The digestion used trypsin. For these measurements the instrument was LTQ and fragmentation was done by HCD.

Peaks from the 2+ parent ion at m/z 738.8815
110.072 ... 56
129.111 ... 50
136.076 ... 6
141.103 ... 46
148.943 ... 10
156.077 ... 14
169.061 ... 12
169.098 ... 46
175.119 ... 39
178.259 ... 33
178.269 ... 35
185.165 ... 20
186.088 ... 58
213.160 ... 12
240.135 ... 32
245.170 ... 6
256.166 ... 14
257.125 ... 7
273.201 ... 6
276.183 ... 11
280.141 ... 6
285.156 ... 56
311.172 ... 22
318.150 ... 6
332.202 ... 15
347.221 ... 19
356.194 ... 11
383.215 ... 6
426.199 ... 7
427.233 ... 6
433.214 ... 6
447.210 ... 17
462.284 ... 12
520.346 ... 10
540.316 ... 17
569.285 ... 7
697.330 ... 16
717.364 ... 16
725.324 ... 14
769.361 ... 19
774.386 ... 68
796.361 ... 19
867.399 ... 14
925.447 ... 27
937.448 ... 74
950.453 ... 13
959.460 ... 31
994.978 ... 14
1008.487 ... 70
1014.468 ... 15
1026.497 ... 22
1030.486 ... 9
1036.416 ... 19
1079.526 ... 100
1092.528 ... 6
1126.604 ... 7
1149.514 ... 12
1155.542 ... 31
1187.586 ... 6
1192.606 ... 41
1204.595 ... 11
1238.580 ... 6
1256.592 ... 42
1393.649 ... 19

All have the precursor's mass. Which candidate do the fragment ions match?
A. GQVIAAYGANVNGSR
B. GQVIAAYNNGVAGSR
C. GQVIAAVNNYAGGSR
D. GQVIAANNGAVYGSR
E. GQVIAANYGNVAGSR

A = GQVIAAYGANVNGSR. Matched b and y ions: 11 for A, 9 for B, 8 for C, 8 for D and 8 for E.

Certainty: 99%
Peak annotations:
175.119  y1
433.214  y4
717.364  y7
774.386  y8
937.448  y9
1008.487  y10
1079.526  y11
1192.606  y12
186.088  b2
285.156  b3
540.316  b6
169.061  b2-NH3
256.166  int IAA
136.076  imm. Y